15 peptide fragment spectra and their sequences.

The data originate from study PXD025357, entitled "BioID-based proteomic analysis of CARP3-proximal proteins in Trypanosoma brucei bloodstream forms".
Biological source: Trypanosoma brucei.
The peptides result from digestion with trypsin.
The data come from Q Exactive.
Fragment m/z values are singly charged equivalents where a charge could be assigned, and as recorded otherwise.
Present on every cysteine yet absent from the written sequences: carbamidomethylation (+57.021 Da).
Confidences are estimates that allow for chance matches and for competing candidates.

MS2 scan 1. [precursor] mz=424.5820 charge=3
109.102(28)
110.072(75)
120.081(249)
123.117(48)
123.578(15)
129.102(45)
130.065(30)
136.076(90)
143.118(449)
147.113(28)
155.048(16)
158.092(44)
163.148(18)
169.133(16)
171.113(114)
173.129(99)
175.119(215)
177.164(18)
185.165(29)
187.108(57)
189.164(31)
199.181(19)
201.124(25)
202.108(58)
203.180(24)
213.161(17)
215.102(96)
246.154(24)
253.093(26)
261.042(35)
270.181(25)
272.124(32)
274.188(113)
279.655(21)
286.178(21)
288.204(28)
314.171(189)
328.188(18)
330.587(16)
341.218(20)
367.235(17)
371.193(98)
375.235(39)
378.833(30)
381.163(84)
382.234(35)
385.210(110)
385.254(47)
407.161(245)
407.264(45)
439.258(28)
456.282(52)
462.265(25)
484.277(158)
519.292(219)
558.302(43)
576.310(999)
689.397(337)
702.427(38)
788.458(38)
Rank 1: GIVDVVIGGSSLR
Probability correct: 99%
Also possible: -
Intensity explained: 66%
Fragment annotation: a2 143.12, y1-NH3 158.09, b2 171.11, int SL-CO 173.13, y1 175.12, int IV-CO 185.17, int VD-CO 187.11, int SL 201.12, int IV 213.16, int VD 215.10, b3 270.18, y6-H2O^2+ 279.66, y2 288.20, int VDV 314.17, int IVD 328.19, y3 375.24, b4 385.21, a5 456.28, y4 462.27, b5 484.28, y5 519.29, y6-H2O 558.30, y6 576.31, y7 689.40, y8 788.46

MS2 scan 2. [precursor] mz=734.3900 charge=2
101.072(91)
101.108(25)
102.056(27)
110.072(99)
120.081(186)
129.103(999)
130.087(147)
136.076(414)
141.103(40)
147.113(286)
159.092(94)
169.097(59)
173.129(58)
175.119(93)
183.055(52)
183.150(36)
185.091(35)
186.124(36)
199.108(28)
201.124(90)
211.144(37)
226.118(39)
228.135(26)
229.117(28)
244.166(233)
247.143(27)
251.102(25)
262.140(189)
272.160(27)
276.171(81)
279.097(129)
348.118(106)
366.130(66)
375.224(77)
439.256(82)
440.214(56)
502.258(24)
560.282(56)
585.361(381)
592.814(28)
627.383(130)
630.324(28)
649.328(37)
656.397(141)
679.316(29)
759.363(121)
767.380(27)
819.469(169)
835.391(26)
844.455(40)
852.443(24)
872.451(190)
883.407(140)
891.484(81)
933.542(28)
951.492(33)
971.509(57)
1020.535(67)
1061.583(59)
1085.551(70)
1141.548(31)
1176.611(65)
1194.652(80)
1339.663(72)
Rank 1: KYDEIYAPLLDK
Probability correct: 99%
Also possible: -
Intensity explained: 52%
Fragment annotation: a1 101.11, immonium E 102.06, y1-H2O 129.10, y1-NH3 130.09, immonium Y 136.08, y1 147.11, y2 262.14, y3 375.22, int PLLD 439.26, y5 585.36, b5 649.33, y6 656.40, y7 819.47, b7 883.41, y9 1061.58, y10 1176.61, y11 1339.66

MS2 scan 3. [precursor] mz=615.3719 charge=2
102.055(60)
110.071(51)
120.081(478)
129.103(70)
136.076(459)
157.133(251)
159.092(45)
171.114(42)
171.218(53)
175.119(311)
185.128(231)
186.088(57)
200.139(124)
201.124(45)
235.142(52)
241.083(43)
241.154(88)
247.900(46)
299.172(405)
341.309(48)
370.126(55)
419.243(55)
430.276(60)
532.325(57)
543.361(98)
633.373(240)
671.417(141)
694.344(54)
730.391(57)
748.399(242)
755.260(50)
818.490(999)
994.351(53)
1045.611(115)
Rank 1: LANIFQIAALR
Probability correct: 99%
Also possible: -
Intensity explained: 60%
Fragment annotation: immonium F 120.08, a2 157.13, y1 175.12, b2 185.13, int AN 186.09, b3 299.17, y4 430.28, y5 543.36, y6 671.42, y7 818.49, y9 1045.61

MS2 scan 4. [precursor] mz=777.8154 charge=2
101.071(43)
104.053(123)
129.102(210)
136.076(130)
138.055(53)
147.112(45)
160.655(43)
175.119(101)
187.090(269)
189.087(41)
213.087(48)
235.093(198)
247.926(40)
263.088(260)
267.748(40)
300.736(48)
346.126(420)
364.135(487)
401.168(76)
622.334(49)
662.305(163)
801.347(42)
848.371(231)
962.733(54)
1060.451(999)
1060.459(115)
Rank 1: MMTMPDADGAADSNK
Probability correct: 90%
Also possible: -
Intensity explained: 74%
Fragment annotation: immonium M 104.05, y1-H2O 129.10, y1 147.11, int PD 213.09, a2 235.09, b2 263.09, b3-H2O 346.13, b3 364.14, y7 662.31, y9 848.37, y11 1060.45

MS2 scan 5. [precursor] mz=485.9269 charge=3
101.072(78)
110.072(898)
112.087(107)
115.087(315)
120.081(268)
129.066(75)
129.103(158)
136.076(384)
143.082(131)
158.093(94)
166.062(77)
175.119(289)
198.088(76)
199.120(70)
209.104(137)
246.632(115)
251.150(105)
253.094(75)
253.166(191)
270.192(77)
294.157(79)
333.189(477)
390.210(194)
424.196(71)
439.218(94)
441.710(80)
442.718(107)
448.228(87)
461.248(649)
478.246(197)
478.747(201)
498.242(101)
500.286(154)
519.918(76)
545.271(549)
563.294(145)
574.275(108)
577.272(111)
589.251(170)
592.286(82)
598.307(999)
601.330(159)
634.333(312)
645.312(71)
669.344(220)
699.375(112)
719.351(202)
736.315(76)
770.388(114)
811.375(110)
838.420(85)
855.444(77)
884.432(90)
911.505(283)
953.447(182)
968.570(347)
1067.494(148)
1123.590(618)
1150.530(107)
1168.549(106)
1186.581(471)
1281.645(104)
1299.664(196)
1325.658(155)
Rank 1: IRTETPGRPDTGR
Probability correct: 99%
Also possible: -
Intensity explained: 32%
Fragment annotation: immonium R-NH3 112.09, y1-NH3 158.09, y1 175.12, b2-NH3 253.17, b2 270.19, y3 333.19, y9^2+ 478.75, b4 500.29, y5 545.27, b5 601.33, y8-NH3 838.42, y8 855.44, b8 911.51, b10 1123.59, y11 1186.58, b12 1281.65, y12-NH3 1325.66

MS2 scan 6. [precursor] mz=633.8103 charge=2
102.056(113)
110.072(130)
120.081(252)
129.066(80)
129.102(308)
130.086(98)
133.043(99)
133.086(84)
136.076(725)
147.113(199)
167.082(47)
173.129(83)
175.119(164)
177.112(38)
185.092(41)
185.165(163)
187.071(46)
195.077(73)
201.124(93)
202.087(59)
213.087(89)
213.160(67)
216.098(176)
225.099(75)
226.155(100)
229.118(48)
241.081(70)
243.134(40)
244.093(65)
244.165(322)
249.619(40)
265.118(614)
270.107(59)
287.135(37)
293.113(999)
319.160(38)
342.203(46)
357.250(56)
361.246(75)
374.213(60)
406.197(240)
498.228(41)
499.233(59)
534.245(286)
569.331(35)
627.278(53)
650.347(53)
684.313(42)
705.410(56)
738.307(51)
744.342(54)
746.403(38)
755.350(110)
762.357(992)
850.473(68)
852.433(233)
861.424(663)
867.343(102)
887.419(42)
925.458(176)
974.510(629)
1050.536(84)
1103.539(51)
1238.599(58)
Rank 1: YELVEVCAQR
Probability correct: 99%
Also possible: -
Intensity explained: 60%
Fragment annotation: immonium E 102.06, immonium C(cam) 133.04, immonium Y 136.08, y1 175.12, int LV-CO 185.17, int VE-CO 201.12, int LV 213.16, int VE 229.12, int EL 243.13, a2 265.12, b2 293.11, int ELV 342.20, y3 374.21, b3 406.20, y4 534.25, y6-H2O 744.34, y6 762.36, y7 861.42, y8 974.51

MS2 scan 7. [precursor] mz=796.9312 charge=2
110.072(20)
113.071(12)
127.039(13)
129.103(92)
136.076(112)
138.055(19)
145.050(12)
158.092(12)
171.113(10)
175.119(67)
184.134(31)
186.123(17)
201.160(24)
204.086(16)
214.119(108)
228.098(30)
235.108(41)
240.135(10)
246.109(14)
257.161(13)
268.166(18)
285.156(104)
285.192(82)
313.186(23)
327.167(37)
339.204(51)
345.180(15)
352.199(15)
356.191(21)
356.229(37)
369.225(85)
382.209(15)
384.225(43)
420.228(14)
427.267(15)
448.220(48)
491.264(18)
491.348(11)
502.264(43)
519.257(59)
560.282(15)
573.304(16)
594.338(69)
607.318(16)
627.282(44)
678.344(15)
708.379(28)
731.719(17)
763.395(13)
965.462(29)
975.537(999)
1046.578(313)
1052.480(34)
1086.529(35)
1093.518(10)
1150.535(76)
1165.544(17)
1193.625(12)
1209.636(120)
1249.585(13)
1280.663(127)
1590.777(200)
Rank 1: VGGVAYAPVANPGAPPR
Probability correct: 99%
Also possible: -
Intensity explained: 71%
Fragment annotation: a2 129.10, immonium Y 136.08, y1-NH3 158.09, int VA 171.11, y1 175.12, a3 186.12, b3 214.12, int AY 235.11, int APV 268.17, int VAN 285.16, a4 285.19, b4 313.19, int APVA 339.20, y3-NH3 352.20, a5 356.23, y3 369.23, int PVAN 382.21, b5 384.23, int PGAPP 420.23, y6 594.34, y7 708.38, y10 975.54, y11 1046.58, y12 1209.64, y13 1280.66

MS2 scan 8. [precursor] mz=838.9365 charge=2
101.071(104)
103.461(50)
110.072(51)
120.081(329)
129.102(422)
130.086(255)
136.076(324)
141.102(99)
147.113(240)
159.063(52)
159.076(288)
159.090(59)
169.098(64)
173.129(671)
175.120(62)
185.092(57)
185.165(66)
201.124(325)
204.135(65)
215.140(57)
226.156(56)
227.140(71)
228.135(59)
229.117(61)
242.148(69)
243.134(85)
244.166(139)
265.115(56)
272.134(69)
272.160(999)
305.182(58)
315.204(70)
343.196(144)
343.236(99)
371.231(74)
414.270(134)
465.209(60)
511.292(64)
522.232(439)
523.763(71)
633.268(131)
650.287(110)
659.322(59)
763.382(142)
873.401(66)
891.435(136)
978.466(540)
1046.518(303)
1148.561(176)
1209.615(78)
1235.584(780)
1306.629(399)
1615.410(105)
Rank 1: TGLVASGLSQLQGCTGK
Probability correct: 99%
Also possible: -
Intensity explained: 71%
Fragment annotation: immonium Q 101.07, y1-H2O 129.10, y1-NH3 130.09, y1 147.11, b2 159.08, int LS-CO 173.13, int LS 201.12, y2 204.14, int QL 242.15, a3 244.17, b3 272.16, y3 305.18, a4 343.24, b4 371.23, y4 465.21, b6-H2O 511.29, y5 522.23, y6-NH3 633.27, y6 650.29, y7 763.38, y8 891.44, y9 978.47, y11 1148.56, y12 1235.58, y13 1306.63

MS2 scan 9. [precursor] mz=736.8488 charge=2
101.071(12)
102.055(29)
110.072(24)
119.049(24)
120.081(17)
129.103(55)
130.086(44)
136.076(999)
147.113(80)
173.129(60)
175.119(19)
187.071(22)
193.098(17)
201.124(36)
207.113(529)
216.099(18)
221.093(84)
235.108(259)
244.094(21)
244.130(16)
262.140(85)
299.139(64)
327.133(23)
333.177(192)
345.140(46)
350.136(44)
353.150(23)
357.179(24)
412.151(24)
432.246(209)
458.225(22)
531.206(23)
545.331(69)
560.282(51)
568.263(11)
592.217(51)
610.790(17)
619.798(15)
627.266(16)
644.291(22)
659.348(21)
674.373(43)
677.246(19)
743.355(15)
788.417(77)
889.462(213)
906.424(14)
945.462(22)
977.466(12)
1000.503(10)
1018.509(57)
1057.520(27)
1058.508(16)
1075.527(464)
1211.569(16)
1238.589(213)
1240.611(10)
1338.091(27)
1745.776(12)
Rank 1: AYYGETNEIVADK
Probability correct: 99%
Also possible: -
Intensity explained: 88%
Fragment annotation: immonium E 102.06, y1-H2O 129.10, y1-NH3 130.09, immonium Y 136.08, y1 147.11, int GE 187.07, int YG-CO 193.10, a2 207.11, int TN 216.10, int YG 221.09, b2 235.11, int NE 244.09, y2-H2O 244.13, y2 262.14, int YY-CO 299.14, int YY 327.13, y3 333.18, int ETN 345.14, int YGE 350.14, int NEI 357.18, y4 432.25, int TNEI 458.23, y5 545.33, y11-H2O^2+ 610.79, y11^2+ 619.80, y6 674.37, y7 788.42, y8 889.46, y9-H2O 1000.50, y9 1018.51, y10-H2O 1057.52, y10-NH3 1058.51, y10 1075.53, b11 1211.57, y11 1238.59

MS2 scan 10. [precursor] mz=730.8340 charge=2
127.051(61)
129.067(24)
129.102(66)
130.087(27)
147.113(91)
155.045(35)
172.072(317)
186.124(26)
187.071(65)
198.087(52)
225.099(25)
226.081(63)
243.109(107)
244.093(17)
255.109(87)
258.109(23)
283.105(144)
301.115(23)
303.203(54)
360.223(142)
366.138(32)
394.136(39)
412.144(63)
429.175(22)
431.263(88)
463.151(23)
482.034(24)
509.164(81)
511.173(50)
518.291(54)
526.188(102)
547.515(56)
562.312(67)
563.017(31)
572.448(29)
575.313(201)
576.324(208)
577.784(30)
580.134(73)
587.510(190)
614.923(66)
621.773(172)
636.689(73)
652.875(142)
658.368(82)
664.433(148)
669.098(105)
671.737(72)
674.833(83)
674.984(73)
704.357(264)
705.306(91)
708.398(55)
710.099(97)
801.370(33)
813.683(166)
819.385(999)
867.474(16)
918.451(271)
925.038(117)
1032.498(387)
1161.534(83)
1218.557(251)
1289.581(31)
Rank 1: GENVGQGDGEGGEKK
Probability correct: 90%
Also possible: -
Intensity explained: 29%
Fragment annotation: y1-H2O 129.10, y1-NH3 130.09, y1 147.11, b2 187.07, int GEG-H2O 226.08, int GQG 243.11, int GEG 244.09, b3-H2O 283.11, b3 301.12, y5 518.29, y7 704.36, y8-H2O 801.37, y8 819.39

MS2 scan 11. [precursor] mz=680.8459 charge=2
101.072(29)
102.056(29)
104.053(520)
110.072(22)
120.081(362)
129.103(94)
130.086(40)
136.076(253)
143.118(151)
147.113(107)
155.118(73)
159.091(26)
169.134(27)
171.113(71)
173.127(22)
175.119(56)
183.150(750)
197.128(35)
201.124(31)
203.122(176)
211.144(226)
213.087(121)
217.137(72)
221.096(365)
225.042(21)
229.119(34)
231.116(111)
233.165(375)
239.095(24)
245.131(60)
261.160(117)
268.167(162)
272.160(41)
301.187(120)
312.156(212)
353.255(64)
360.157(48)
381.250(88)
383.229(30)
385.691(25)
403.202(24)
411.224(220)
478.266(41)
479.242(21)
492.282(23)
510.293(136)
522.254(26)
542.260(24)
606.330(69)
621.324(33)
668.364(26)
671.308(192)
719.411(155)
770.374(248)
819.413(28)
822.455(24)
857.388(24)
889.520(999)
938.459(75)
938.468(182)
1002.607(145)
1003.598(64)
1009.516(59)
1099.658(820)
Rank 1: VMEPDVVVSALMA
Probability correct: 90%
Also possible: -
Intensity explained: 29%
Fragment annotation: immonium E 102.06, immonium M 104.05, a2 203.12, y2 221.10, b2 231.12, int SAL 272.16, int PDV 312.16, b3 360.16, int SALM 403.20, int PDVV 411.22, int PDVVV 510.29, b6 671.31, b7 770.37, b9-H2O 938.47, b10-H2O 1009.52

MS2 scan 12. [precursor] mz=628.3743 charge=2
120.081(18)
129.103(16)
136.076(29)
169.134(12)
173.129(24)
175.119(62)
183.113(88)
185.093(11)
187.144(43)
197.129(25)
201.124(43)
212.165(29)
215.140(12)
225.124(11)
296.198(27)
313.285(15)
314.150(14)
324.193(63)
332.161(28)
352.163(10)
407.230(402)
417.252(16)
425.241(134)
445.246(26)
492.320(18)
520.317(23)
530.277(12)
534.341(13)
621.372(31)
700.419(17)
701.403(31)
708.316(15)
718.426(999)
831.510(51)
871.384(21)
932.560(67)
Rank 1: [-17.0265]-QIVTIPSFIVR
Probability correct: 99%
Also possible: -
Intensity explained: 92%
Fragment annotation: immonium F 120.08, int VT-CO 173.13, y1 175.12, int VT-H2O 183.11, int PS 185.09, int TI-CO 187.14, a2 197.13, int VT 201.12, int TI 215.14, b2 225.12, a3 296.20, int PSF-H2O 314.15, b3 324.19, int PSF 332.16, b4-H2O 407.23, b4 425.24, int IPSF 445.25, b5-H2O 520.32, y4 534.34, y5 621.37, y6-H2O 700.42, y6-NH3 701.40, y6 718.43, y7 831.51, y8 932.56

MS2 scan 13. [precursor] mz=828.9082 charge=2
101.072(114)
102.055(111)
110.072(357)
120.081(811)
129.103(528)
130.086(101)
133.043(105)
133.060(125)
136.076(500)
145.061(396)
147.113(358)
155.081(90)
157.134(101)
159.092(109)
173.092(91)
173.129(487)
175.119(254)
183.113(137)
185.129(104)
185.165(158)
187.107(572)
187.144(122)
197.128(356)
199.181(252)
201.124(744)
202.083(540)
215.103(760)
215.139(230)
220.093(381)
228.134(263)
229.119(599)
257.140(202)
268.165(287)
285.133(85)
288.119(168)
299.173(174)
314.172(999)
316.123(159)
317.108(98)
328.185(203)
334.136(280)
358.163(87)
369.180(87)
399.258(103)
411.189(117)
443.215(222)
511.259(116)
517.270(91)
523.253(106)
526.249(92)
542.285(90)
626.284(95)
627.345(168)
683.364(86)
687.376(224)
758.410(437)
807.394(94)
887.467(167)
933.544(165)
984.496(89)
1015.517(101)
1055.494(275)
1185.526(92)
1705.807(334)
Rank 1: VDVLDENGPLSALNSGG
Probability correct: 90%
Also possible: -
Intensity explained: 32%
Fragment annotation: immonium E 102.06, y2 133.06, a2 187.11, y3-H2O 202.08, b2 215.10, y3 220.09, int GPL 268.17, int ALN 299.17, b3 314.17, y4-H2O 316.12, y4-NH3 317.11, int DVL 328.19, y4 334.14, int LDE 358.16, int DVLD 443.22, b5 542.29

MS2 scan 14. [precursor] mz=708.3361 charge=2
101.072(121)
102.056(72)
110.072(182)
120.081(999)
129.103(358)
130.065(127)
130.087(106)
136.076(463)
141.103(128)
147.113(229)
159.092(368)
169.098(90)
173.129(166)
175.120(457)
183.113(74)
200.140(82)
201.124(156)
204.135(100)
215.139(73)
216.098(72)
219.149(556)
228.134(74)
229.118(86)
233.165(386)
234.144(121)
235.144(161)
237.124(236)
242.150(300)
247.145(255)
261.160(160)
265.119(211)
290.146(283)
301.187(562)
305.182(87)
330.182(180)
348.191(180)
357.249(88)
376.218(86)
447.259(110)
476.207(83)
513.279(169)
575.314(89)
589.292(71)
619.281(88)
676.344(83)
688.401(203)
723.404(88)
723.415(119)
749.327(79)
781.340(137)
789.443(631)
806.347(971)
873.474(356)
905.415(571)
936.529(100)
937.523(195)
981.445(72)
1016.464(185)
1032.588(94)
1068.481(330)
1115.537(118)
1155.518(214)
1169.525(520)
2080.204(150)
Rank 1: LFSSSLTDEMASK
Probability correct: 90%
Also possible: -
Intensity explained: 25%
Fragment annotation: immonium E 102.06, immonium F 120.08, y1-H2O 129.10, y1-NH3 130.09, y1 147.11, a2 233.17, y2 234.14, b2 261.16, y3 305.18, b3-H2O 330.18, b3 348.19, y7 781.34, y9 981.45, y10 1068.48, y11 1155.52
Probable second peptide in the scan: FVTYVGCIADDR (2+), giving y1 175.12, b2 247.15, y2 290.15, y4 476.21, y5 589.29, y6 749.33, y7 806.35, y8 905.42, y10 1169.53

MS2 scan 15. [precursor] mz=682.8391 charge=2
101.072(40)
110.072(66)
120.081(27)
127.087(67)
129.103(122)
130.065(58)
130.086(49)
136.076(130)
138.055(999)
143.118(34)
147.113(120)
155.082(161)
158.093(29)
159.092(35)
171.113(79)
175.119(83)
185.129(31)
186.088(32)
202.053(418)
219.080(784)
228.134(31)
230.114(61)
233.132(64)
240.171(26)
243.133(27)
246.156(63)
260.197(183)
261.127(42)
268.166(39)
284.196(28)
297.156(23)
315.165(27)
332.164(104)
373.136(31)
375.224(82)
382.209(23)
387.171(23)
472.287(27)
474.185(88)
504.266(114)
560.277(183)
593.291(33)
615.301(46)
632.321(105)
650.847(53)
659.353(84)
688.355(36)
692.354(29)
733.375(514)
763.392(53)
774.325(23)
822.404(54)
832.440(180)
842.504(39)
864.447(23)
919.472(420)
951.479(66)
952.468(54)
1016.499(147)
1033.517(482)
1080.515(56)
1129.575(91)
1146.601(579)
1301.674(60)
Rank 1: AM[+15.9949]LNSVTQEDLK
Probability correct: 99%
Also possible: -
Intensity explained: 60%
Fragment annotation: immonium Q 101.07, y1-H2O 129.10, y1-NH3 130.09, y1 147.11, b2-CH4SO 155.08, b2 219.08, int LN 228.13, int TQ 230.11, int M[+15.9949]L-CO 233.13, y2 260.20, int M[+15.9949]L 261.13, b3-CH4SO 268.17, int LNS-H2O 297.16, int LNS 315.17, b3 332.16, int QED 373.14, y3 375.22, b4-CH4SO 382.21, int TQED 474.19, y4 504.27, y5-NH3 615.30, y5 632.32, y6 733.38, y7 832.44, y8 919.47, y9-NH3 1016.50, y9 1033.52, y10-NH3 1129.58, y10 1146.60